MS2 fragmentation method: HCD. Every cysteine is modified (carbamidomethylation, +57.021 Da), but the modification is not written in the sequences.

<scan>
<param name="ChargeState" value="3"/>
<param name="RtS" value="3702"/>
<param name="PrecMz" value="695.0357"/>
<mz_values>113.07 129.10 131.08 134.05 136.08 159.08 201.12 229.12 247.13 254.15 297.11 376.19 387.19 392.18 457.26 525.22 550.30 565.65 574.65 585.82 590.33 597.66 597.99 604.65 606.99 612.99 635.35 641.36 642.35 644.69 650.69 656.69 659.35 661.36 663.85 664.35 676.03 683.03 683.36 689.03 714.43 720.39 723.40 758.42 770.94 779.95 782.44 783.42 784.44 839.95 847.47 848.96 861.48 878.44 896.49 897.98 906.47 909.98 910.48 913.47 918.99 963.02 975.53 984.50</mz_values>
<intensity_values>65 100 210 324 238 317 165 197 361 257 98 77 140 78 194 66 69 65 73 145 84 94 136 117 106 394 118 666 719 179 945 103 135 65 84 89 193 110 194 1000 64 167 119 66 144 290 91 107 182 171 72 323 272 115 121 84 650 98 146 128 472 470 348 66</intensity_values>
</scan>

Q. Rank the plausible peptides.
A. GTLDEKLRWAFKLYDLD, very strong

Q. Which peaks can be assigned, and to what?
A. [(131.08, "a2"), (134.05, "y1"), (136.08, "immonium Y"), (159.08, "b2"), (229.12, "y2-18"), (247.13, "y2"), (254.15, "b3-18"), (387.19, "b4"), (392.18, "internal LYD"), (457.26, "b8^2"), (525.22, "y4"), (550.30, "b9^2"), (585.82, "b10^2"), (604.65, "y14^3"), (642.35, "y15^3"), (659.35, "b11^2"), (663.85, "y10^2"), (664.35, "y10^2+i"), (676.03, "y16^3"), (689.03, "precursor-18^3"), (720.39, "y11^2"), (723.40, "b12^2"), (770.94, "b13-18^2"), (779.95, "b13^2"), (784.44, "y12^2"), (839.95, "y13-18^2"), (848.96, "y13^2"), (861.48, "b14^2"), (896.49, "b8-17"), (906.47, "y14^2"), (909.98, "b15-18^2"), (910.48, "b15-17^2"), (913.47, "y7"), (918.99, "b15^2"), (963.02, "y15^2"), (975.53, "b16^2"), (984.50, "y8")]